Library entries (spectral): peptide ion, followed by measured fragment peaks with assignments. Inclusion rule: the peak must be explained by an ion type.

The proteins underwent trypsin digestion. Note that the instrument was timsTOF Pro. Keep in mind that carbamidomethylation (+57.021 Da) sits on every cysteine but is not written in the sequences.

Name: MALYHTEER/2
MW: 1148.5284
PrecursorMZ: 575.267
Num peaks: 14
304.157 5 y2
316.166 7 b3
336.155 14 y5++
408.683 5 y6-H2O++
417.685 12 y6++
474.228 5 y7++
509.739 5 y8++
516.231 4 y4-H2O
534.245 46 y4
671.307 100 y5
816.349 6 y6-H2O
817.337 7 y6-NH3
834.364 43 y6
1018.486 19 y8
Confidence: 0.99

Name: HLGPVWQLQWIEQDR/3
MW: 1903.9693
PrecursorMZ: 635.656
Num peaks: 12
504.289 99 b5
547.246 47 y4
623.325 19 b10++
660.323 45 y5
690.374 33 b6
818.423 50 b7
828.410 16 y6-H2O
846.401 100 y6
931.510 19 b8
974.474 48 y7
1059.560 21 b9
1087.543 22 y8
Confidence: 0.99